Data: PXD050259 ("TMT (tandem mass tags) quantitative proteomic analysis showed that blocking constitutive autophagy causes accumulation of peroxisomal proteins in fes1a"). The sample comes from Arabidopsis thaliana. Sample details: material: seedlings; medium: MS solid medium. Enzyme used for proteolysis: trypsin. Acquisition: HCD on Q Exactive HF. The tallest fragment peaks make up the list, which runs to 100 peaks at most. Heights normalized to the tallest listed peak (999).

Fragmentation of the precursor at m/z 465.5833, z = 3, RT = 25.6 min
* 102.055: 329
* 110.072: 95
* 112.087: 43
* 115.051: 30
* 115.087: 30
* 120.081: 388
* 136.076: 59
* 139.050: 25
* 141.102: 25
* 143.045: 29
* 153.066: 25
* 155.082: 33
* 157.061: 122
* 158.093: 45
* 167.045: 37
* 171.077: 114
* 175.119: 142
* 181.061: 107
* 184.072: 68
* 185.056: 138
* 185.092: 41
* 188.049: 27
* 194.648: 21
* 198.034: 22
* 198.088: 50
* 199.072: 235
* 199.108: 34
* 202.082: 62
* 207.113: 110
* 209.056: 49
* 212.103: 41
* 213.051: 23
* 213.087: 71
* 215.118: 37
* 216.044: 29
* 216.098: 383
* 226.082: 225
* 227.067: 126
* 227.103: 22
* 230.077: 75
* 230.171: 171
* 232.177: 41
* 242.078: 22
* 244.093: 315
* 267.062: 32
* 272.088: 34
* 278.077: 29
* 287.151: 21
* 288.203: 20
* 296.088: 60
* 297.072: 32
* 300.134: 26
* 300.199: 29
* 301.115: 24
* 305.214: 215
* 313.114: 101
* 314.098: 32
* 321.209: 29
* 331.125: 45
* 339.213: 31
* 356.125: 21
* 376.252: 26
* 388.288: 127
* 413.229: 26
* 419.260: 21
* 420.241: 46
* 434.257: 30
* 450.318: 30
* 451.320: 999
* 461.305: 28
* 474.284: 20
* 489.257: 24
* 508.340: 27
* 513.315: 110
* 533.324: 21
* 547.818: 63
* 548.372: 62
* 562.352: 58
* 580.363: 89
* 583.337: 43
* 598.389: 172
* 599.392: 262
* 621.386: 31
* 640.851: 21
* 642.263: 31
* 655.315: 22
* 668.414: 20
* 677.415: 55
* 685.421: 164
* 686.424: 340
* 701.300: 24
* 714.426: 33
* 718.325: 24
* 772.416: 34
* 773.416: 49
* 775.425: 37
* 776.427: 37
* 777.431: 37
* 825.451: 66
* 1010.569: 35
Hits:
1) NDAFRNPEK[TMTpro] 99%
PTMs: a TMTpro tag on K9
Molecular formula: C54[13C]7H96N16[15N]2O19
Mass error: +0.4 ppm
Intensity explained: 32%
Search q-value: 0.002
Neutral mass: 1393.728 Da
Stretches of unproven order: R5-N6
Peak labels: 451.320 is y1 | 580.363 is y2 | 677.415 is y3 | 339.213 is y3++ | 474.284 is y5++ | 547.818 is y6++ | 583.337 is y7++ | 640.851 is y8++ | 230.077 is b2 | 301.115 is b3 | 718.325 is b6 | 562.352 is y2-H2O | 213.051 is b2-NH3 | 701.300 is b6-NH3 | 202.082 is a2 | 489.257 is internal AFRN | 102.055 is Imm-E | 112.087 is Imm-R-NH3 | 120.081 is Imm-F | 305.214 is whole tag